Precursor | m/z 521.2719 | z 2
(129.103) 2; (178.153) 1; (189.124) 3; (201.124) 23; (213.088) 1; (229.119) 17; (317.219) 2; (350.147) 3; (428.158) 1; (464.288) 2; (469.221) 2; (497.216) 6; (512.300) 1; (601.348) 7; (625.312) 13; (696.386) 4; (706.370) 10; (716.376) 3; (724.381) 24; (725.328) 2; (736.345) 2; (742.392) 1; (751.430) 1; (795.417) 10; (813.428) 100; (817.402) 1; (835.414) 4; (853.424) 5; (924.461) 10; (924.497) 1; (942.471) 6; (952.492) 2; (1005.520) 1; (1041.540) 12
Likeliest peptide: VEPDHFKVA
Est. probability: 99%
PTMs: none | Molecular formula: C48H72N12O14 | Calculated mass: 1040.5291 Da | Mass error: +0.1 ppm | Share of listed intensity explained: 91% | Cleavages seen: 8 of 8 | Protein's organism: Homo sapiens
Fragment matches: 189.124 y2 | 317.219 y3 | 464.288 y4 | 601.348 y5 | 716.376 y6 | 813.428 y7 | 942.471 y8 | 229.119 b2 | 725.328 b6 | 853.424 b7 | 952.492 b8 | 795.417 y7-H2O | 924.461 y8-H2O | 835.414 b7-H2O | 201.124 a2 | 924.497 a8 | 1041.540 parent | 213.088 internal PD | 350.147 internal PDH | 497.216 internal PDHF | 512.300 internal HFKV | 625.312 internal PDHFK | 724.381 internal PDHFKV

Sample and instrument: Sample: Homo sapiens. The sample: strain: HCT116; material: colon cancer cells. The workflow contained no protease digestion step. These spectra were measured on Orbitrap Fusion Lumos.